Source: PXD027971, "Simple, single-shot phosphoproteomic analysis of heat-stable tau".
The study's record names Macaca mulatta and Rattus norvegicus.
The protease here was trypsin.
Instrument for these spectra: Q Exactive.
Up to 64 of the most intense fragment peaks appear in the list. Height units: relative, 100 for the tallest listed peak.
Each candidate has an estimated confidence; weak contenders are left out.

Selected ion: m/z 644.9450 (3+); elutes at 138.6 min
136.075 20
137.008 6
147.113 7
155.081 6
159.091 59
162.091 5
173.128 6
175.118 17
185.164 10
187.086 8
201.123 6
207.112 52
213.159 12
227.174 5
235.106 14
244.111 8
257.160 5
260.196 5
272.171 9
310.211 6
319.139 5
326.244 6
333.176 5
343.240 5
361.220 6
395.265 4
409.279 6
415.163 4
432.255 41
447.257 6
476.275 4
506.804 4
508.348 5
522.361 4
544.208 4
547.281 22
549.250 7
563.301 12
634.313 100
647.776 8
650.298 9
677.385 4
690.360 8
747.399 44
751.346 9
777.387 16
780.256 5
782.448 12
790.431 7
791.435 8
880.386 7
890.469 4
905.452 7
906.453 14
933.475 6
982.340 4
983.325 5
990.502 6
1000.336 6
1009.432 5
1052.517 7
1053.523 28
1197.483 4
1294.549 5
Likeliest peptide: NGFDQCDYGWLSDASVR
Match probability: 0.99
Mods: none
Measured neutral mass: 1931.813 Da
Residues whose order the peaks leave open: N1-F3, D4-D7, S15-V16
Ions assigned: 634.313 y6, 159.091 imm W, 747.399 y7, 432.255 y4, 547.281 y5, 136.075 imm Y, 175.118 y1, 361.220 y3, 1000.336 b9, 990.502 y9, 173.128 int. LS-CO, 201.123 int. LS, 933.475 y8, 780.256 b7, 257.160 y2-NH3, 319.139 b3, 983.325 b9-NH3, 982.340 b9-H2O, 544.208 b5-H2O